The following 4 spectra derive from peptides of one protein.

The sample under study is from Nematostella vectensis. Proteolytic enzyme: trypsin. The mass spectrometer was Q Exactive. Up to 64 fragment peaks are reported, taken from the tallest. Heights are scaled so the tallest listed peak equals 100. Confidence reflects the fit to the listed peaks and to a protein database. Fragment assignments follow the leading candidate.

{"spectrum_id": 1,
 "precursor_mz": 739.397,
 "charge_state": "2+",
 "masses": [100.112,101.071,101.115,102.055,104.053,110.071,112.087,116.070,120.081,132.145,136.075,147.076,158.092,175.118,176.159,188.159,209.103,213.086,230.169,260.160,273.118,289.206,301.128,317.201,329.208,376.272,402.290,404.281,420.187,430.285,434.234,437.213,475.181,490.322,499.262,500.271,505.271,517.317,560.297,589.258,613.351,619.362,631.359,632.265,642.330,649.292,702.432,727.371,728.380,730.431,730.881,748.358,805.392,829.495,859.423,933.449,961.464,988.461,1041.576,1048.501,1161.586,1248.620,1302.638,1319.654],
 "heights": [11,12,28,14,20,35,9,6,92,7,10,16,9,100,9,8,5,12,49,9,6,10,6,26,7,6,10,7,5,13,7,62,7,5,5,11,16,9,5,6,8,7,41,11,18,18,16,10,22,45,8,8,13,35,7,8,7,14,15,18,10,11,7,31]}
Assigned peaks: 175.12 = y1 +R; 437.21 = y3 +FD; 649.29 = y5 +PD; 748.36 = y6 +V; 961.46 = y8 +NV; 1048.50 = y9 +S; 1161.59 = y10 +I; 317.20 = b1 +[+229.1629]-S; 430.29 = b2 +I; 517.32 = b3 +S; 631.36 = b4 +N; 730.43 = b5 +V; 829.50 = b6 +V; 1041.58 = b8 +PD; 158.09 = y1-NH3; 273.12 = y2-NH3; 420.19 = y3-NH3; 632.27 = y5-NH3; 613.35 = b4-H2O; 289.21 = a1; 402.29 = a2; 702.43 = a5; 730.88 = precursor-NH3^2; 213.09 = int. PD; 475.18 = int. PDFD; 112.09 = R-NH3 immonium; 120.08 = F immonium; 230.17 = whole tag
Best match: [+229.1629]-SISNVVPDFDR (very high)

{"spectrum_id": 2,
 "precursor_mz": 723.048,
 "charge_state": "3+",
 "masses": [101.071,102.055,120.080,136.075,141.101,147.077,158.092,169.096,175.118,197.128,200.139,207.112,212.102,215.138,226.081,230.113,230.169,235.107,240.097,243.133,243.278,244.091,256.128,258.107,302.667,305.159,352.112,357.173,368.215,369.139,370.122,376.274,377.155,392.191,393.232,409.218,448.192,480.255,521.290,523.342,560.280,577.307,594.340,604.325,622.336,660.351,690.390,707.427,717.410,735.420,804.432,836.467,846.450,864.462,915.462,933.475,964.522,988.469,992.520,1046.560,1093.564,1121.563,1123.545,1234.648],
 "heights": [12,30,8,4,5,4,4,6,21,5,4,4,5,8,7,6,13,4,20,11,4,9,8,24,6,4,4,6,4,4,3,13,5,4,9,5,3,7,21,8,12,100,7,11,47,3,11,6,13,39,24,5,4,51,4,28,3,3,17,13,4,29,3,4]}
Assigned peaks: 175.12 = y1 +R; 409.22 = y3 +SF; 480.26 = y4 +A; 577.31 = y5 +P; 690.39 = y6 +I; 804.43 = y7 +N; 933.48 = y8 +E; 1046.56 = y9 +I; 393.23 = b1 +[+229.1629]-Y; 521.29 = b2 +Q; 622.34 = b3 +T; 735.42 = b4 +L; 864.46 = b5 +E; 992.52 = b6 +Q; 1121.56 = b7 +E; 1234.65 = b8 +I; 158.09 = y1-NH3; 305.16 = y2-NH3; 392.19 = y3-NH3; 560.28 = y5-NH3; 915.46 = y8-H2O; 604.33 = b3-H2O; 717.41 = b4-H2O; 846.45 = b5-H2O; 594.34 = a3; 707.43 = a4; 836.47 = a5; 964.52 = a6; 1093.56 = a7; 141.10 = int. PA-CO; 169.10 = int. PA; 197.13 = int. TL-H2O; 207.11 = int. SF-CO; 212.10 = int. QT-H2O; 215.14 = int. TL; 226.08 = int. EN-H2O; 230.11 = int. QT; 235.11 = int. SF; 240.10 = int. EQ-H2O; 243.13 = int. LE; 244.09 = int. EN; 256.13 = int. PAS; 258.11 = int. EQ; 357.17 = int. IEN; 101.07 = Q immonium; 102.06 = E immonium; 120.08 = F immonium; 136.08 = Y immonium; 230.17 = whole tag
Best match: [+229.1629]-YQTLEQEIENIPASFR (very high)

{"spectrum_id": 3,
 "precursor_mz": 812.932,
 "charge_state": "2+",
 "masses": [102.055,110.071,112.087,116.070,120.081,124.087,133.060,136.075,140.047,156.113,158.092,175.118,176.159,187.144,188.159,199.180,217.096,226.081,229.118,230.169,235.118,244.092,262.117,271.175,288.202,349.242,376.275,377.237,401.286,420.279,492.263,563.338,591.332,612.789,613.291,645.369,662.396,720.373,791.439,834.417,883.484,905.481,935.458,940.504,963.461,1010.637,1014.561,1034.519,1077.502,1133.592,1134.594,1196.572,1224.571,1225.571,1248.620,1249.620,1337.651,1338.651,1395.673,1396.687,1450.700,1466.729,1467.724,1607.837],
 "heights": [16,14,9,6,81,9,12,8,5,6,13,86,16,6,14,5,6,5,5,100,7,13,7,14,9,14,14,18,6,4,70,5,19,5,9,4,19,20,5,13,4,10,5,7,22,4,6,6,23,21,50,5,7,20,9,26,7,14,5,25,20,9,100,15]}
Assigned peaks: 175.12 = y1 +R; 288.20 = y2 +L; 401.29 = y3 +L; 662.40 = y5 +NF; 791.44 = y6 +E; 905.48 = y7 +N; 1034.52 = y8 +E; 1133.59 = y9 +V; 1248.62 = y10 +D; 377.24 = b1 +[+229.1629]-F; 492.26 = b2 +D; 591.33 = b3 +V; 720.37 = b4 +E; 834.42 = b5 +N; 963.46 = b6 +E; 1077.50 = b7 +N; 1224.57 = b8 +F; 1337.65 = b9 +L; 158.09 = y1-NH3; 271.18 = y2-NH3; 645.37 = y5-NH3; 349.24 = a1; 563.34 = a3; 935.46 = a6; 1196.57 = a8; 226.08 = int. EN-H2O; 229.12 = int. VE; 244.09 = int. EN; 262.12 = int. NF; 102.06 = E immonium; 112.09 = R-NH3 immonium; 120.08 = F immonium; 230.17 = whole tag
Best match: [+229.1629]-FDVENENFLLR (very high)

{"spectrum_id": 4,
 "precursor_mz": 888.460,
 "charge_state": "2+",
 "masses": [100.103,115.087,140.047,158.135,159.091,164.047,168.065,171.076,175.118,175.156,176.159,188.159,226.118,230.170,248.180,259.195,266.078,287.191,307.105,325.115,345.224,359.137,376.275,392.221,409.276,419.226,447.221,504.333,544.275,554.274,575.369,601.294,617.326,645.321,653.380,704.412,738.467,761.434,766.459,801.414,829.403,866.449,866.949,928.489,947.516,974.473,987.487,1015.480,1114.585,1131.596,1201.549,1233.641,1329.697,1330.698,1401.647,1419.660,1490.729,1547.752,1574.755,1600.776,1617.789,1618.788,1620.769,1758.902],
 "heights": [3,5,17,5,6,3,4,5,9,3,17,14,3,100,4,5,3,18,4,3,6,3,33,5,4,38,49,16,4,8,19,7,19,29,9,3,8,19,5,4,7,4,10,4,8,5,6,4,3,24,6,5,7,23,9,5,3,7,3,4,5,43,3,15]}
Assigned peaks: 376.28 = y1 +K[+229.1629]; 504.33 = y2 +Q; 575.37 = y3 +A; 704.41 = y4 +E; 761.43 = y5 +G; 947.52 = y6 +W; 1131.60 = y8 +PS; 1329.70 = y10 +PT; 287.19 = b1 +[+229.1629]-G; 447.22 = b2 +C[+57.0215]; 544.28 = b3 +P; 645.32 = b4 +T; 829.40 = b6 +PS; 1015.48 = b7 +W; 1201.55 = b9 +GE; 259.20 = a1; 419.23 = a2; 617.33 = a4; 801.41 = a6; 987.49 = a7; 359.14 = int. C[+57.0215]PT; 159.09 = W immonium; 230.17 = whole tag
Best match: [+229.1629]-GC[+57.0215]PTPSWGEAQK[+229.1629] (very high)

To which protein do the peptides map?
AAA+ ATPase domain-containing protein (NEMVEDRAFT_v1g135061, A7SWB3).